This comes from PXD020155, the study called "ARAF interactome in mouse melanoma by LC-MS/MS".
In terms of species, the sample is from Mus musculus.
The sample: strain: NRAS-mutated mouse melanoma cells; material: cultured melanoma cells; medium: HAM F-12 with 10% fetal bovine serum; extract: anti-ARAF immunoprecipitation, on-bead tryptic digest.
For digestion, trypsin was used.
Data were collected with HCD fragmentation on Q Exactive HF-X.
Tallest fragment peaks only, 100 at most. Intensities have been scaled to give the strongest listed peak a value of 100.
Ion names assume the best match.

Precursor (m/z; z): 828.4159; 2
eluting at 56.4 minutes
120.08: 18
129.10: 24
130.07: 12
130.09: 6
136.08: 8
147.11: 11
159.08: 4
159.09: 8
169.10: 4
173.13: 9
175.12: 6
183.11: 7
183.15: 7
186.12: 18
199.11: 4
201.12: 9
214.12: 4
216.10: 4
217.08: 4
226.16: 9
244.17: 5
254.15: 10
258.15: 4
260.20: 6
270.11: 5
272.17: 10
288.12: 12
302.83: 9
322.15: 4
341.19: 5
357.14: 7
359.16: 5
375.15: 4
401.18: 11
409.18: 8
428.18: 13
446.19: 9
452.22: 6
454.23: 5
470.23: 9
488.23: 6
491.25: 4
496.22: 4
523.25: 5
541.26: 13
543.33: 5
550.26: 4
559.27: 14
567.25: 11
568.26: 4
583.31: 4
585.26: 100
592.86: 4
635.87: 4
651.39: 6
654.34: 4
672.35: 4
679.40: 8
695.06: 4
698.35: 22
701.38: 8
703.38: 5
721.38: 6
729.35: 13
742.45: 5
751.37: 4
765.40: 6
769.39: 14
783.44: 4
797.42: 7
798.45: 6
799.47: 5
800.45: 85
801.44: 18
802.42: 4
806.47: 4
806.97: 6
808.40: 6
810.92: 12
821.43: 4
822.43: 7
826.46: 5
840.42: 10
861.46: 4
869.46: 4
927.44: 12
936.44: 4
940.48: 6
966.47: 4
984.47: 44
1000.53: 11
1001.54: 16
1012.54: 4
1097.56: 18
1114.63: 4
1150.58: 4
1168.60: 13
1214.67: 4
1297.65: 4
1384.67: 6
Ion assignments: {"401.18": "y4", "585.26": "y6 +PS", "698.35": "y7 +L", "769.39": "y8 +A", "840.42": "y9 +A", "927.44": "y10 +S", "984.47": "y11 +G", "1097.56": "y12 +L", "1297.65": "y14 +EA", "1384.67": "y15 +S", "201.12": "b2 +LS", "488.23": "b5 +ASE", "559.27": "b6 +A", "672.35": "b7 +L", "1168.60": "b13", "159.08": "y2-H2O", "567.25": "y6-H2O", "751.37": "y8-H2O", "822.43": "y9-H2O", "966.47": "y11-H2O", "1150.58": "y13-H2O", "183.11": "b2-H2O", "254.15": "b3-H2O", "341.19": "b4-H2O", "470.23": "b5-H2O", "541.26": "b6-H2O", "654.34": "b7-H2O", "940.48": "b11-H2O", "173.13": "a2", "244.17": "a3", "216.10": "int(GSA)", "217.08": "int(SE)", "270.11": "int(ASE-H2O)", "288.12": "int(ASE)", "322.15": "int(PSH)", "359.16": "int(ASEA)", "375.15": "int(SASE)", "409.18": "int(PSHS)"}
Leading candidate: LSASEALGSAALPSHSSA
ID confidence: secure, 99%
Runners-up: -
PTMs: none | Precursor error: +0.6 ppm | Intensity explained: 45% | Protein match: Alpha-ketoglutarate dehydrogenase component 4 (Kgd4, Q9CQX8) | Position in protein: 33-50 | Stretches of unproven order: L1-S2, H15-A18